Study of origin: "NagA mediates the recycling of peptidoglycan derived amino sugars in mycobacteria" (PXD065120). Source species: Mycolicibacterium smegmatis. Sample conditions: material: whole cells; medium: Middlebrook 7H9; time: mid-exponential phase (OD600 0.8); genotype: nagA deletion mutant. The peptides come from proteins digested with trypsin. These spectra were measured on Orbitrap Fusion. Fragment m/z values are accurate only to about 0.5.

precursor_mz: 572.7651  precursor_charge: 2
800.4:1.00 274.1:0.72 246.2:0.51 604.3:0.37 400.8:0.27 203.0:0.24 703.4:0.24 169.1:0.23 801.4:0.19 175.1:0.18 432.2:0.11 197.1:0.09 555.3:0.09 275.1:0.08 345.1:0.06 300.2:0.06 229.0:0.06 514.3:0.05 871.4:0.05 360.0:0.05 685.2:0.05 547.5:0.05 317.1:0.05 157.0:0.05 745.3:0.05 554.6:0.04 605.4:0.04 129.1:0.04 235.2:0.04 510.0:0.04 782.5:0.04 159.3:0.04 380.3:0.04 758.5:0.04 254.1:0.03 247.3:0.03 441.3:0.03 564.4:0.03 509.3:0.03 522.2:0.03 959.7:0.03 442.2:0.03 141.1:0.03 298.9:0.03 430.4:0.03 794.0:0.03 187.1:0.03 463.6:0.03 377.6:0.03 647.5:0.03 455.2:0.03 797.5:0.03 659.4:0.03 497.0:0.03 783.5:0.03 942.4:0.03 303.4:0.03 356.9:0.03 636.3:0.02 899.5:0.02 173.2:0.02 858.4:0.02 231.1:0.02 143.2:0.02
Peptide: SDAAPVGDADAR - 0.99
Intensity explained: 66%; Protein's organism: Mycolicibacterium smegmatis
Ions assigned: 800.4 y8+ | 274.1 b3+ | 246.2 y2+ | 604.3 y6+ | 400.8 y8++ | 203.0 b2+ | 703.4 y7+ | 801.4 y8+ iso1 | 175.1 y1+ | 432.2 y4+ | 345.1 b4+ | 317.1 a4+ | 605.4 y6+ iso1 | 442.2 b5+ | 899.5 b10+